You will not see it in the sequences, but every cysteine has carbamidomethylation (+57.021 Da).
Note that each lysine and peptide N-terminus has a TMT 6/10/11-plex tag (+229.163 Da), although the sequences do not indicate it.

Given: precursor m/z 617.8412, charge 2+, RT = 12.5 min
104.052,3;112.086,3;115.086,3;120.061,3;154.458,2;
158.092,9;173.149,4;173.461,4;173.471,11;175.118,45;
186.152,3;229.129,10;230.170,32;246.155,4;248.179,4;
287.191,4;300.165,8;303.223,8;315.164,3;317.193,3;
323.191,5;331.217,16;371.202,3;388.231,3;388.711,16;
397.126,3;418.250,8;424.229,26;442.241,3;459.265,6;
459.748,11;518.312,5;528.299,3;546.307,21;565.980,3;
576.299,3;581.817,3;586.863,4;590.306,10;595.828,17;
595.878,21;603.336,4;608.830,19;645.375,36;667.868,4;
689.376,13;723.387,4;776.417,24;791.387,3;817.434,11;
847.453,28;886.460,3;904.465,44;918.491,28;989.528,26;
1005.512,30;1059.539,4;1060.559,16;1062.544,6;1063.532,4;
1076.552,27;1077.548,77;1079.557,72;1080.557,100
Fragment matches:
y1 +R 175.118
y2 +A 246.155
y3 +A 317.193
y4 +A 388.231
y5 +A 459.265
y6 +M 590.306
y7 +V 689.376
y8 +Q 817.434
y9 +S 904.465
b1 +T 331.217
b2 +S 418.250
b3 +Q 546.307
b4 +V 645.375
b5 +M 776.417
b6 +A 847.453
b7 +A 918.491
b8 +A 989.528
b9 +A 1060.559
y1-NH3 158.092
y2-NH3 229.129
y3-NH3 300.165
y4-NH3 371.202
y5-NH3 442.241
y9-H2O 886.460
b3-H2O 528.299
a1 303.223
a3 518.312
prec-H2O++ 608.830
SQV internal 315.164
immonium M 104.052
immonium R-NH3 112.086
tag ion 230.170
Best hit: TSQVMAAAAR
Probability: 0.99
Modified residues: only the fixed ones | Elemental formula: C48[13C]4H92N15[15N]O16S | Monoisotopic mass: 1233.6702 Da | Mass error: -1.9 ppm | Intensity explained: 48% | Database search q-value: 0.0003 | Protein: HTH APSES-type domain-containing protein (CTHT_0051480, G0SDE3) | Location: 227-236

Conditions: The analysed material came from Thermochaetoides thermophila. Experimental condition: strain: CGMCC 3.17990; material: mycelium; medium: CCM medium; time: 3 days growth; temperature: 30, 50 and 55 °C mixed in one TMT set; fraction: 17. Enzymatic digestion was performed using trypsin. Spectra were acquired by HCD fragmentation; the instrument was Q Exactive Plus.